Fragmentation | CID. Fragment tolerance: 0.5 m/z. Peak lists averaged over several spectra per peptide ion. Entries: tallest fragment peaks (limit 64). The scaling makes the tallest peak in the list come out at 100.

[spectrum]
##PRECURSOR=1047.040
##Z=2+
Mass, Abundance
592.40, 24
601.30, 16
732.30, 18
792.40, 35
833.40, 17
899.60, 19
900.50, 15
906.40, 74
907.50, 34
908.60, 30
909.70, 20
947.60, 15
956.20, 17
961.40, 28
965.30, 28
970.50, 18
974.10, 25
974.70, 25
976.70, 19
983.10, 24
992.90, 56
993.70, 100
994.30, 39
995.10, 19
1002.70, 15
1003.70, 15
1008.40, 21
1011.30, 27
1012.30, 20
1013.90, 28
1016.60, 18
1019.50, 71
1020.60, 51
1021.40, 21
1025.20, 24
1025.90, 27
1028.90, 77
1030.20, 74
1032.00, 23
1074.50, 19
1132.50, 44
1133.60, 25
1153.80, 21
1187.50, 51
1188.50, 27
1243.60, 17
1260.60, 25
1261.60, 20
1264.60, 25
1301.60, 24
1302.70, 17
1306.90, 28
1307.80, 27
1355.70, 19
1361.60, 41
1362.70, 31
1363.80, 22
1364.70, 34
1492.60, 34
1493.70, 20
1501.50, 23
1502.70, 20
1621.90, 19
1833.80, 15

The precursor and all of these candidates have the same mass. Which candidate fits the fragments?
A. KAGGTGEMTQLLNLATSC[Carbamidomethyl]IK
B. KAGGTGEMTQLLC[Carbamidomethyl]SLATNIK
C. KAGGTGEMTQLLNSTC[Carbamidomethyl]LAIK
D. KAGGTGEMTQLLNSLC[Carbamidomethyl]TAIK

Final answer: D, KAGGTGEMTQLLNSLC[Carbamidomethyl]TAIK.

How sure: almost certain, 99%
Interpreted peaks: 601.30 is b7 | 732.30 is b8 | 792.40 is y7 | 833.40 is b9 | 906.40 is y8 | 907.50 is y8 iso1 | 947.60 is y18++ | 961.40 is b10 | 974.10 is b19++ or y19-H2O++ | 983.10 is y19++ | 1019.50 is y9 | 1020.60 is y9 iso1 | 1074.50 is b11 | 1132.50 is y10 | 1133.60 is y10 iso1 | 1187.50 is b12 | 1188.50 is b12 iso1 | 1243.60 is y11-NH3 | 1260.60 is y11 | 1261.60 is y11 iso1 | 1301.60 is b13 | 1302.70 is b13 iso1 | 1361.60 is y12 | 1362.70 is y12 iso1 | 1492.60 is y13 | 1493.70 is y13 iso1 | 1833.80 is b18